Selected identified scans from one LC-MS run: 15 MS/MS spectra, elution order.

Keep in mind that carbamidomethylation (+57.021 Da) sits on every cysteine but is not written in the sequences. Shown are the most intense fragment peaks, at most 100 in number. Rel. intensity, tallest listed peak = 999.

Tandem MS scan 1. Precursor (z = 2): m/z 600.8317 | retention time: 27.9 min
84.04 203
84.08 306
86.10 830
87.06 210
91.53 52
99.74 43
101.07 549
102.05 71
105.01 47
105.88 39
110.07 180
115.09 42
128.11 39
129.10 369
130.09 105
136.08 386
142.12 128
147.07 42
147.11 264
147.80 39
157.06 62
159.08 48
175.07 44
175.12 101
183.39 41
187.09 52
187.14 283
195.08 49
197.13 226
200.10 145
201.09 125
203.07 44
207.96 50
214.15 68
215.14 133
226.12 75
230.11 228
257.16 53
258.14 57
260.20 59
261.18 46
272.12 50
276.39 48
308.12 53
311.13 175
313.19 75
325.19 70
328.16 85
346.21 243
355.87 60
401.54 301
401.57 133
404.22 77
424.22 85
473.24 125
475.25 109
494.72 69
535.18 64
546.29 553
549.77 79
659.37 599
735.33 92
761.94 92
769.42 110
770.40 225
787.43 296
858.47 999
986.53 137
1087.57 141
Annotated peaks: 84.04 -> imm(E-18) | 84.08 -> imm(K-17) | 86.10 -> imm(L/I) | 101.07 -> imm(Q) | 102.05 -> imm(E) | 129.10 -> y1-18 | 130.09 -> y1-17 | 147.11 -> y1 | 187.14 -> a2 | 197.13 -> b2-18 | 200.10 -> internal QA | 201.09 -> internal AE | 215.14 -> b2 | 230.11 -> internal TQ | 257.16 -> y2-18 | 258.14 -> y2-17 | 272.12 -> internal AEA | 313.19 -> internal AQI | 325.19 -> b3-18 | 328.16 -> internal QAQ | 346.21 -> y3 | 475.25 -> y4 | 546.29 -> y5 | 659.37 -> y6 | 769.42 -> y7-18 | 770.40 -> y7-17 | 787.43 -> y7 | 858.47 -> y8 | 986.53 -> y9 | 1087.57 -> y10
ID: LTQAQIAEAQK - 99%
Error: -1.8 ppm
Backbone bonds with an ion: 9 of 10

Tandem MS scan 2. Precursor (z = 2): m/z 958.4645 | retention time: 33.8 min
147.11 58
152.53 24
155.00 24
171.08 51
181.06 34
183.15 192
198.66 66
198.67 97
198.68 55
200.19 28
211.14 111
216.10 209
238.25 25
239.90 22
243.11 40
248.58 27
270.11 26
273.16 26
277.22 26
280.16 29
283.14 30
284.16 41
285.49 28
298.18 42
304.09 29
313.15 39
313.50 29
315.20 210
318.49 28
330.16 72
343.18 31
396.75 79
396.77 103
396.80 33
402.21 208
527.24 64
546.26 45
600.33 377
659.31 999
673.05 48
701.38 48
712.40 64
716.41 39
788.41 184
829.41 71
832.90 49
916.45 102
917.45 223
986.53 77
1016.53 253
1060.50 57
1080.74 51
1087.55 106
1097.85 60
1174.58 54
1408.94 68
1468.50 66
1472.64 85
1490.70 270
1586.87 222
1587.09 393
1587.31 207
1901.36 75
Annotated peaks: 147.11 -> y1 | 216.10 -> b2 | 298.18 -> y3-17 | 313.15 -> b3 | 315.20 -> y3 | 527.24 -> internal PLSND | 600.33 -> y6 | 701.38 -> y7 | 788.41 -> y8 | 917.45 -> y9 | 1016.53 -> y10 | 1087.55 -> y11 | 1174.58 -> y12 | 1490.70 -> y15
ID: SQPLSNDSAVESTPSTPAK - 99%
Error: -1.4 ppm
Backbone bonds with an ion: 12 of 18

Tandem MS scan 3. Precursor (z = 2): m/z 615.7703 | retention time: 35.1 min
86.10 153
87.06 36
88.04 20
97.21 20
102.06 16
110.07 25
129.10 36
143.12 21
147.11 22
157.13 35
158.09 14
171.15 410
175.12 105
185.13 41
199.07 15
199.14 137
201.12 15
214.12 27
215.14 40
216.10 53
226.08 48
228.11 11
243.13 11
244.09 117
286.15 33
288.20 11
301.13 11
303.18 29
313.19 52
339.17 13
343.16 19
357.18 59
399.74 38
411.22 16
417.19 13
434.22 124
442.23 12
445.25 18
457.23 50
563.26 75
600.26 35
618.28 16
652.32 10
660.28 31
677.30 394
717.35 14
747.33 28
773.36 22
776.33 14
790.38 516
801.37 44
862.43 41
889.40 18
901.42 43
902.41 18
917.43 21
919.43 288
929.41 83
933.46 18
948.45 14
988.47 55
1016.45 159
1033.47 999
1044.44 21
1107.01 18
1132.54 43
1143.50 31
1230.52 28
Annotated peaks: 102.06 -> imm(E) | 110.07 -> imm(H) | 158.09 -> y1-17 | 175.12 -> y1 | 301.13 -> b2 | 417.19 -> y3-17 | 434.22 -> y3 | 801.37 -> y6
ID: YHEGFYVCR - 90%
Error: -2.2 ppm
Backbone bonds with an ion: 4 of 8
Probably mixed in: VVNELNEMQR/2 at m/z 616.31, with 199.14 -> b2 | 303.18 -> y2 | 313.19 -> b3 | 442.23 -> b4 | 563.26 -> y4 | 677.30 -> y5 | 790.38 -> y6 | 919.43 -> y7 | 1033.47 -> y8 | 1132.54 -> y9

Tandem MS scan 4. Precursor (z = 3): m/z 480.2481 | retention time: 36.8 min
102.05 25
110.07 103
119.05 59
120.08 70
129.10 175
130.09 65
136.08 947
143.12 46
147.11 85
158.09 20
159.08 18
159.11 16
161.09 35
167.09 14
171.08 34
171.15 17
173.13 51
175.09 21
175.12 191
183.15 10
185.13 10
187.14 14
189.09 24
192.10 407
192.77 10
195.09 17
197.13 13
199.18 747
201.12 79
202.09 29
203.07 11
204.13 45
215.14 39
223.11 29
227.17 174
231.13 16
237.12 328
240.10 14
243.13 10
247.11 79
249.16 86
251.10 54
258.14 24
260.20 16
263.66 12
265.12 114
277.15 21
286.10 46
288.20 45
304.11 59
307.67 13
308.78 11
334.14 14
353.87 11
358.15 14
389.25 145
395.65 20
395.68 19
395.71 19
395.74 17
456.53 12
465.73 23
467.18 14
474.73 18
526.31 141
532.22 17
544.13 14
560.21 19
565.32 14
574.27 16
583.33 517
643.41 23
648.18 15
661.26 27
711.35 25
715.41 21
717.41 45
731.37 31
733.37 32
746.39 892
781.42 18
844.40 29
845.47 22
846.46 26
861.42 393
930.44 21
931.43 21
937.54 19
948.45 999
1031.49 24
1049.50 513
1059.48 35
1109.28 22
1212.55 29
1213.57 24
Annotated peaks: 110.07 -> imm(H) | 136.08 -> imm(Y) | 158.09 -> y1-17 | 161.09 -> internal TS-28 | 167.09 -> internal GH-28 | 171.08 -> internal TS-18 | 175.12 -> y1 | 187.14 -> internal TI-28 | 189.09 -> internal TS | 195.09 -> internal GH | 197.13 -> internal TI-18 | 199.18 -> a2 | 203.07 -> internal SD | 215.14 -> internal TI | 227.17 -> b2 | 237.12 -> internal YT-28 | 247.11 -> internal YT-18 | 249.16 -> internal IY-28 | 263.66 -> y4^2 | 265.12 -> internal YT | 277.15 -> internal IY | 286.10 -> internal TSD-18 | 288.20 -> y2 | 304.11 -> internal TSD | 358.15 -> internal YGH | 389.25 -> y3 | 465.73 -> y8-18^2 | 467.18 -> internal YTSD | 474.73 -> y8^2 | 526.31 -> y4 | 565.32 -> y5-18 | 583.33 -> y5 | 746.39 -> y6 | 844.40 -> y7-17 | 861.42 -> y7 | 930.44 -> y8-18 | 948.45 -> y8 | 1031.49 -> y9-18 | 1049.50 -> y9 | 1212.55 -> y10
ID: IIYTSDYGHTIR - 99%
Error: -1.9 ppm
Backbone bonds with an ion: 10 of 11

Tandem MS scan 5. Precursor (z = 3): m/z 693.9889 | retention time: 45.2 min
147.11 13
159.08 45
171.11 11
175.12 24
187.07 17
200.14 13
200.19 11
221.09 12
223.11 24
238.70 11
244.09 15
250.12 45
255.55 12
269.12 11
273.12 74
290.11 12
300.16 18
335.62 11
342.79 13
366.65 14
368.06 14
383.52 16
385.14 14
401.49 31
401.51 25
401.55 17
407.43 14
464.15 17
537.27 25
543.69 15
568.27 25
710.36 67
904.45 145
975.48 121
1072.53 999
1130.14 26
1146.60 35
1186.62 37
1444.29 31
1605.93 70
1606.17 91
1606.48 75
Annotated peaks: 159.08 -> b2 | 175.12 -> y1 | 187.07 -> internal GE | 221.09 -> internal YG | 244.09 -> internal GGE | 273.12 -> b3 | 710.36 -> y5 | 904.45 -> y7 | 975.48 -> y8 | 1072.53 -> y9
ID: TGNYGGEESLPAGHYCVLR - 90%
Error: -1.5 ppm
Backbone bonds with an ion: 7 of 18

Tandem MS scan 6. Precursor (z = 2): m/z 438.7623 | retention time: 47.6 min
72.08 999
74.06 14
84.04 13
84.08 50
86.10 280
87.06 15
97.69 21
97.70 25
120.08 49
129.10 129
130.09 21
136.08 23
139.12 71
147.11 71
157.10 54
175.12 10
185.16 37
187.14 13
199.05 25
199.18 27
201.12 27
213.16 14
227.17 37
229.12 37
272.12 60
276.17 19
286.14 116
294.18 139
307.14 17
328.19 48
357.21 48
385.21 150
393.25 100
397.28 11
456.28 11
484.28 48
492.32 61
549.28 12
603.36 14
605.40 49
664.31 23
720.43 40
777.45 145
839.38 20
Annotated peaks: 72.08 -> imm(V) | 84.08 -> imm(K-17) | 86.10 -> imm(L/I) | 120.08 -> imm(F) | 129.10 -> a2 | 130.09 -> y1-17 | 147.11 -> y1 | 157.10 -> b2 | 185.16 -> internal IV-28 | 201.12 -> internal DI-28 | 213.16 -> internal IV | 229.12 -> internal DI | 272.12 -> b3 | 276.17 -> y2-18 | 286.14 -> internal GDI | 294.18 -> y2 | 328.19 -> internal DIV | 357.21 -> a4 | 385.21 -> b4 | 393.25 -> y3 | 484.28 -> b5 | 492.32 -> y4 | 605.40 -> y5 | 720.43 -> y6 | 777.45 -> y7
ID: VGDIVVFK - 99%
Error: -1.8 ppm
Backbone bonds with an ion: 7 of 7

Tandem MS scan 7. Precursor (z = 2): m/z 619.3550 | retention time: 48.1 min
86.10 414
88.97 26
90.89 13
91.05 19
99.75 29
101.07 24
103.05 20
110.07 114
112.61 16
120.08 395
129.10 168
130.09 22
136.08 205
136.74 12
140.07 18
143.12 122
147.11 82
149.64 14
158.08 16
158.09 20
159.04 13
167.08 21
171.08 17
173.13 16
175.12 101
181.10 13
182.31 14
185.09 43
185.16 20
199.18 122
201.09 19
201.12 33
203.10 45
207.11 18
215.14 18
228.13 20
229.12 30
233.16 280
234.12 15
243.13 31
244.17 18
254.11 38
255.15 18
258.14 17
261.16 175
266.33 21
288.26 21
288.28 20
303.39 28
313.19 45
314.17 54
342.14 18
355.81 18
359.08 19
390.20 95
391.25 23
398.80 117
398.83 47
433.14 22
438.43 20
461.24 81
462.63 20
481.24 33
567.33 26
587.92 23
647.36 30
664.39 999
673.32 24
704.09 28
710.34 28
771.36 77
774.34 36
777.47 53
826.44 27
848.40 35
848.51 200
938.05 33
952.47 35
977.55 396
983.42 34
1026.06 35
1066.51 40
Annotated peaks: 86.10 -> imm(L/I) | 110.07 -> imm(H) | 120.08 -> imm(F) | 158.09 -> y1-17 | 175.12 -> y1 | 201.09 -> internal EA | 215.14 -> internal LE-28 | 233.16 -> a2 | 243.13 -> internal LE | 261.16 -> b2 | 314.17 -> internal LEA | 390.20 -> b3 | 461.24 -> b4 | 567.33 -> y5 | 647.36 -> y6-17 | 664.39 -> y6 | 777.47 -> y7 | 848.51 -> y8 | 977.55 -> y9
ID: FLEAIPAHIAR - 99%
Error: -2.0 ppm
Backbone bonds with an ion: 6 of 10

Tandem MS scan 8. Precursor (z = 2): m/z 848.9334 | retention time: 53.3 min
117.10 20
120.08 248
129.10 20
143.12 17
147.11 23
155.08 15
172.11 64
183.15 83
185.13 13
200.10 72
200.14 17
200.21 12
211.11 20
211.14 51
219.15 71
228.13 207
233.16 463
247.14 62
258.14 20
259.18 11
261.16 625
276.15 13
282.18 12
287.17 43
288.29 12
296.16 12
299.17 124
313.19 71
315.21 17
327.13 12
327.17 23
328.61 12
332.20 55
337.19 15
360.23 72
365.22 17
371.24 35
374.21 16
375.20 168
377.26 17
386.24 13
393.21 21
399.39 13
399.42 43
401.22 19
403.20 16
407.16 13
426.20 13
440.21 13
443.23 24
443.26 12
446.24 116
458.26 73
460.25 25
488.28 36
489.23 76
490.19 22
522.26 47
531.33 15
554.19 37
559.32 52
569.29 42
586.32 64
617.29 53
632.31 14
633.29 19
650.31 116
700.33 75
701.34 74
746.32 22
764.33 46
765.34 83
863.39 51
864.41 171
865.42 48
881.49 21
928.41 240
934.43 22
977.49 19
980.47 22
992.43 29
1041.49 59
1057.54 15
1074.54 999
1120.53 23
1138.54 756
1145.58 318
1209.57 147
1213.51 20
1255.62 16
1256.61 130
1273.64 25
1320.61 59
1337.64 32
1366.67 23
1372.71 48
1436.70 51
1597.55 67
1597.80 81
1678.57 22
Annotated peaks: 120.08 -> imm(F) | 129.10 -> y1-18 | 147.11 -> y1 | 172.11 -> internal QA-28 | 183.15 -> internal PI-28 | 200.10 -> internal QA | 200.14 -> internal VQ-28 | 211.14 -> internal PI | 219.15 -> internal FV-28 | 228.13 -> internal VQ | 233.16 -> a2 | 247.14 -> internal FV | 258.14 -> y2-18 | 261.16 -> b2 | 276.15 -> y2 | 282.18 -> internal API | 299.17 -> internal VQA | 360.23 -> b3 | 374.21 -> internal PIY | 375.20 -> internal FVQ | 407.16 -> internal YDQ | 446.24 -> internal FVQA | 458.26 -> y4-64 | 488.28 -> b4 | 489.23 -> internal PIYD | 490.19 -> internal DQM(ox)V | 522.26 -> y4 | 531.33 -> a5 | 554.19 -> internal YDQM(ox) | 559.32 -> b5 | 586.32 -> y5-64 | 617.29 -> internal PIYDQ | 632.31 -> y5-18 | 633.29 -> y5-17 | 650.31 -> y5 | 701.34 -> y6-64 | 764.33 -> internal PIYDQM(ox) | 765.34 -> y6 | 864.41 -> y7-64 | 928.41 -> y7 | 977.49 -> y8-64 | 1041.49 -> y8 | 1074.54 -> y9-64 | 1120.53 -> y9-18 | 1138.54 -> y9 | 1145.58 -> y10-64 | 1209.57 -> y10 | 1273.64 -> y11-64 | 1320.61 -> y11-17 | 1337.64 -> y11 | 1372.71 -> y12-64 | 1436.70 -> y12
ID: IFVQAPIYDQM(ox)VEK - 99%
Error: -1.1 ppm
Backbone bonds with an ion: 11 of 13

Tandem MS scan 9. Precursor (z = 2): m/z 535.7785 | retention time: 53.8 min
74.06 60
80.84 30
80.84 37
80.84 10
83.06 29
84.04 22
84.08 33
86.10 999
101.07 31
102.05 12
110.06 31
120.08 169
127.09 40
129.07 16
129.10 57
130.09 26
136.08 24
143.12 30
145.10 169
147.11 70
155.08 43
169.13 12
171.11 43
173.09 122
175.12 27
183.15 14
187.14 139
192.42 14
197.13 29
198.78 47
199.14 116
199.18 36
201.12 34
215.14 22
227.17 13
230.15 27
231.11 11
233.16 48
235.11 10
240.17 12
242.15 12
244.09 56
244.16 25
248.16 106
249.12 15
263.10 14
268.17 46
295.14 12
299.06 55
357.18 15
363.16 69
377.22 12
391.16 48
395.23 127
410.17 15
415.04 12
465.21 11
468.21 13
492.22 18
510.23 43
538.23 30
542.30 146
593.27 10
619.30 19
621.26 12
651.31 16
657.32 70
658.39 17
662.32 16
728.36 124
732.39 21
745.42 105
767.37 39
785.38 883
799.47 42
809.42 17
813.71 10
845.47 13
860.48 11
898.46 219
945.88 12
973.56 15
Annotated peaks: 74.06 -> imm(T) | 84.08 -> imm(K-17) | 86.10 -> imm(L/I) | 101.07 -> internal GA-28 | 120.08 -> imm(F) | 129.07 -> internal GA | 129.10 -> y1-18 | 130.09 -> y1-17 | 143.12 -> internal IG-28 | 145.10 -> a2 | 147.11 -> y1 | 155.08 -> b2-18 | 171.11 -> internal IG | 173.09 -> b2 | 187.14 -> internal TI-28 | 197.13 -> internal TI-18 | 215.14 -> internal TI | 230.15 -> y2-18 | 231.11 -> internal FT-18 | 235.11 -> internal DF-28 | 242.15 -> internal IGA | 244.09 -> internal GAD | 248.16 -> y2 | 249.12 -> internal FT | 263.10 -> internal DF | 268.17 -> b3-18 | 295.14 -> internal FF | 357.18 -> internal IGAD | 377.22 -> y3-18 | 391.16 -> internal GADF | 395.23 -> y3 | 410.17 -> internal DFF | 542.30 -> y4 | 657.32 -> y5 | 728.36 -> y6 | 767.37 -> y7-18 | 785.38 -> y7 | 898.46 -> y8
ID: ATIGADFFTK - 99%
Error: -1.8 ppm
Backbone bonds with an ion: 8 of 9

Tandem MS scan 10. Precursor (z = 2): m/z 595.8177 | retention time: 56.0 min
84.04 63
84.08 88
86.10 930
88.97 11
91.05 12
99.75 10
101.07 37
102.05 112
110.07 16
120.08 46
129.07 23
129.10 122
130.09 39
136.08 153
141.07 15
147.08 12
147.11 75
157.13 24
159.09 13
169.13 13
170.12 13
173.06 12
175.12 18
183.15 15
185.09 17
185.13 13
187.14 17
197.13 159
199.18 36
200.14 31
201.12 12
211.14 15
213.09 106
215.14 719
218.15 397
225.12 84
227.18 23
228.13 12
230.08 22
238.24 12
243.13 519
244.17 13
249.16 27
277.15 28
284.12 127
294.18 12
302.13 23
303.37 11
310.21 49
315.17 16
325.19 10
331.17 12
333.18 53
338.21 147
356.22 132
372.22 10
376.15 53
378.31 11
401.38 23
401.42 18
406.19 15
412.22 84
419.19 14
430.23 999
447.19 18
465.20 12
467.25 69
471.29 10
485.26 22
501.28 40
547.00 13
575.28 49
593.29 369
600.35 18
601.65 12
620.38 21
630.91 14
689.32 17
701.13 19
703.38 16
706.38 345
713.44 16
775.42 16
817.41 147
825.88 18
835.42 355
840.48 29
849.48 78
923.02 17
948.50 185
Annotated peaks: 84.04 -> imm(E-18) | 84.08 -> imm(K-17) | 86.10 -> imm(L/I) | 102.05 -> a1 | 129.10 -> y1-18 | 130.09 -> y1-17 | 136.08 -> imm(Y) | 147.11 -> y1 | 185.09 -> internal PD-28 | 199.18 -> internal LL-28 | 200.14 -> y2-18 | 201.12 -> y2-17 | 213.09 -> internal PD | 215.14 -> a2 | 218.15 -> y2 | 225.12 -> b2-18 | 227.18 -> internal LL | 243.13 -> b2 | 249.16 -> internal LY-28 | 277.15 -> internal LY | 284.12 -> internal PDA | 315.17 -> y3-18 | 333.18 -> y3 | 338.21 -> b3-18 | 356.22 -> b3 | 376.15 -> internal YPD | 406.19 -> internal ELY | 412.22 -> y4-18 | 430.23 -> y4 | 447.19 -> internal YPDA | 467.25 -> b4-18 | 485.26 -> b4 | 575.28 -> y5-18 | 593.29 -> y5 | 706.38 -> y6 | 817.41 -> y7-18 | 835.42 -> y7 | 948.50 -> y8
ID: ELLELYPDAK - 99%
Error: -1.9 ppm
Backbone bonds with an ion: 8 of 9

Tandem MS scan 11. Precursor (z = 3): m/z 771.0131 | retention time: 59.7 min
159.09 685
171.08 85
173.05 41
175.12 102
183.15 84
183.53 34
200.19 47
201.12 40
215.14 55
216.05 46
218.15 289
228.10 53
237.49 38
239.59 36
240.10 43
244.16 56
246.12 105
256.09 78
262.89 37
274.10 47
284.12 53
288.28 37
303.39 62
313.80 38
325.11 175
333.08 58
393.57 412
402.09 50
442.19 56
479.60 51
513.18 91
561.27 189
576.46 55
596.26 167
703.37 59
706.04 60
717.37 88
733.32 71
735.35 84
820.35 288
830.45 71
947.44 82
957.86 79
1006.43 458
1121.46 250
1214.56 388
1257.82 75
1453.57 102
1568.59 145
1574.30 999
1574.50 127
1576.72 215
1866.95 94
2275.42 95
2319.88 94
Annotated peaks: 159.09 -> imm(W) | 201.12 -> y2-17 | 218.15 -> y2 | 246.12 -> a2 | 561.27 -> y5 | 717.37 -> y6 | 830.45 -> y7 | 1576.72 -> y14
ID: WSSTSWSNDDDSLLRPMDAK - 90%
Error: -2.1 ppm
Backbone bonds with an ion: 5 of 19
Probably mixed in: DGTSVTAIDSNMDWSHNFCR/3 at m/z 771.66, with 173.05 -> b2 | 175.12 -> y1 | 274.10 -> b3 | 596.26 -> y4 | 733.32 -> y5 | 820.35 -> y6 | 1006.43 -> y7 | 1121.46 -> y8 | 1453.57 -> y11 | 1568.59 -> y12

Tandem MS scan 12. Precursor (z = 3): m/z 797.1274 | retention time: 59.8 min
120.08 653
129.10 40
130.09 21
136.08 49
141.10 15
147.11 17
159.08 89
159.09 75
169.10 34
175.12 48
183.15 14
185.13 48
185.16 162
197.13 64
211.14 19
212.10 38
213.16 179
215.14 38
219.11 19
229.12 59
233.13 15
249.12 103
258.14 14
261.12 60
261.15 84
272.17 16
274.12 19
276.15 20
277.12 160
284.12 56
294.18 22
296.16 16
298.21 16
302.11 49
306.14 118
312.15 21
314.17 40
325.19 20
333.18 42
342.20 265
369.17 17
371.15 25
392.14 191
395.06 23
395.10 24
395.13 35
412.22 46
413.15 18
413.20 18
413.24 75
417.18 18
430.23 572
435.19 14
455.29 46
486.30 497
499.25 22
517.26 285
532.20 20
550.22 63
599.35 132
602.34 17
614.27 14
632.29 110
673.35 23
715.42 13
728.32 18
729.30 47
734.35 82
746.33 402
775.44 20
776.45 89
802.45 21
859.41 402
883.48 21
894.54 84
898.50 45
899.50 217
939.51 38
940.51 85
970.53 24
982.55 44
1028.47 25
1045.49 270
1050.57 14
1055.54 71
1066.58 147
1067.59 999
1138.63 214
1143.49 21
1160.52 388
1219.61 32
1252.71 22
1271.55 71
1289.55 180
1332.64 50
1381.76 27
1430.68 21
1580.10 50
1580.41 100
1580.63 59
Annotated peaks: 129.10 -> y1-18 | 130.09 -> y1-17 | 147.11 -> y1 | 258.14 -> y2-17 | 599.35 -> y5 | 673.35 -> b6 | 883.48 -> b8 | 894.54 -> y8 | 982.55 -> b9
ID: KTEVSQPLVVETLAPVVPVQQK - 90%
Error: -1.0 ppm
Backbone bonds with an ion: 6 of 21
Probably mixed in: SAFEDWINDSPGEK/2 at m/z 797.85, with 159.08 -> b2 | 276.15 -> y2 | 306.14 -> b3 | 333.18 -> y3 | 430.23 -> y4 | 435.19 -> b4 | 517.26 -> y5 | 632.29 -> y6 | 746.33 -> y7 | 859.41 -> y8 | 1045.49 -> y9 | 1160.52 -> y10 | 1289.55 -> y11

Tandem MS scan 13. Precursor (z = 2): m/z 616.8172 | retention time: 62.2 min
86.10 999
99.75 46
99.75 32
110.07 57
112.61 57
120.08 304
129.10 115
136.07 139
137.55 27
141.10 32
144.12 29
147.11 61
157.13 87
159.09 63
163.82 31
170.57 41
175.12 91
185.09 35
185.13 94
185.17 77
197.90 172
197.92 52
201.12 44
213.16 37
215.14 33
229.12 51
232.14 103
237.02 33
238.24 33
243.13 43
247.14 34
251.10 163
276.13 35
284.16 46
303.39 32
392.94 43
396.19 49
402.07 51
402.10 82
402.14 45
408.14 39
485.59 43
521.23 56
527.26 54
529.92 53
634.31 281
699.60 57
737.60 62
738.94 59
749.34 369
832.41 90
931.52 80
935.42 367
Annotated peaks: 86.10 -> imm(L/I) | 157.13 -> a2 | 159.09 -> imm(W) | 175.12 -> y1 | 185.13 -> b2 | 201.12 -> internal IS | 229.12 -> internal DI | 232.14 -> y2 | 521.23 -> y5 | 634.31 -> y6 | 749.34 -> y7 | 935.42 -> y8
ID: LAIWDISSDGR - 99%
Error: +0.1 ppm
Backbone bonds with an ion: 7 of 10

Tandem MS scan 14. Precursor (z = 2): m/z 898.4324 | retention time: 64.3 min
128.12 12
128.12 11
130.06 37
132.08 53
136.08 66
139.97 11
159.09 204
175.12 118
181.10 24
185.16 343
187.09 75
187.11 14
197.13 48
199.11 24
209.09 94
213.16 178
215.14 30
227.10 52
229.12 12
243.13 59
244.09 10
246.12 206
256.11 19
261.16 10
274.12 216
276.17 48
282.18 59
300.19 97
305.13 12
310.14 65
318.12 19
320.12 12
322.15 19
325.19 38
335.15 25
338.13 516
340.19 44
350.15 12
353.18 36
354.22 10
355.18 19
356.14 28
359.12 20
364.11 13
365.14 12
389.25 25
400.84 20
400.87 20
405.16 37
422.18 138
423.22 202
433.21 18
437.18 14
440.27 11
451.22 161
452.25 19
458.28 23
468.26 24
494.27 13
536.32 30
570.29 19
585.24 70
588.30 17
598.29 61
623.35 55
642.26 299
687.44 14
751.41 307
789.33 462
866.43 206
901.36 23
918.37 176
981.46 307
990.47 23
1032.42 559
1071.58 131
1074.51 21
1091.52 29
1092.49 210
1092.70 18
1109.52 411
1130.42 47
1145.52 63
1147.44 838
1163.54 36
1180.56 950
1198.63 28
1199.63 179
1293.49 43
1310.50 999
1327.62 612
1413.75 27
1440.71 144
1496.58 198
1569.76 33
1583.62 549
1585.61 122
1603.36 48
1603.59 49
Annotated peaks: 175.12 -> y1 | 199.11 -> a2 | 209.09 -> b2-18 | 227.10 -> b2 | 276.17 -> y2 | 338.13 -> b3-18 | 340.19 -> internal PEL | 356.14 -> b3 | 359.12 -> internal QDD | 389.25 -> y3 | 451.22 -> b4-18 | 536.32 -> y4 | 598.29 -> b5-18 | 623.35 -> y5 | 751.41 -> y6 | 866.43 -> y7 | 981.46 -> y8 | 1091.52 -> y9-18 | 1092.49 -> y9-17 | 1109.52 -> y9 | 1163.54 -> y10-17 | 1180.56 -> y10 | 1327.62 -> y11 | 1440.71 -> y12 | 1569.76 -> y13
ID: EPELFAQDDQSFLTR - 90%
Error: +4.3 ppm
Backbone bonds with an ion: 13 of 14
Probably mixed in: LVSWYDNEFGYSCR/2 at m/z 898.39, with 213.16 -> b2 | 300.19 -> b3 | 335.15 -> y2 | 422.18 -> y3 | 585.24 -> y4 | 642.26 -> y5 | 789.33 -> y6 | 918.37 -> y7 | 1032.42 -> y8 | 1147.44 -> y9 | 1310.50 -> y10 | 1496.58 -> y11 | 1583.62 -> y12

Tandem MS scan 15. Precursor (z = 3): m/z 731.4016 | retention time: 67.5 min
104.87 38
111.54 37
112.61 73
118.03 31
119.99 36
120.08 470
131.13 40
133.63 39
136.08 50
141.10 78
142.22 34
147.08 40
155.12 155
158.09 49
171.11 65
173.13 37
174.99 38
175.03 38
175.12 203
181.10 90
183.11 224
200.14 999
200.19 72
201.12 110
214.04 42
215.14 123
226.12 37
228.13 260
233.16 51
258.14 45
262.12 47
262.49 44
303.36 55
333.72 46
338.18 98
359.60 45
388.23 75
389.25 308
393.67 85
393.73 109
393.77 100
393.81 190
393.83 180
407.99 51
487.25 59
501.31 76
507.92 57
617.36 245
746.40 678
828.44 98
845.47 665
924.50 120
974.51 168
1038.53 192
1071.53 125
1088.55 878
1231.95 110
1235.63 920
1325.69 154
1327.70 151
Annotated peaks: 158.09 -> y1-17 | 175.12 -> y1 | 215.14 -> a2 | 388.23 -> y3 | 501.31 -> y4 | 924.50 -> y8 | 1038.53 -> y9 | 1325.69 -> y12
ID: ELPTLLSLSSLNGQTHIVNR - 90%
Error: -6.0 ppm
Backbone bonds with an ion: 6 of 19
Probably mixed in: NIFNEVEIDTLR/2 at m/z 731.88, with 228.13 -> b2 | 389.25 -> y3 | 617.36 -> y5 | 746.40 -> y6 | 845.47 -> y7 | 974.51 -> y8 | 1088.55 -> y9 | 1235.63 -> y10

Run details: Sample species: Schistosoma mansoni. Reanalysis of shotgun proteomics data from dissected esophageal fragments of adult Schistosoma mansoni worms, aimed at characterising esophageal gland proteins (such as MEG proteins) as potential vaccine antigens. The original design compared esophageal fragments with the posterior male body as a reference proteome. Sample details: material: esophageal fragment of adult worm; time: adult, 45 days after mouse infection. The peptides result from digestion with trypsin. Instrument used: Q Exactive HF.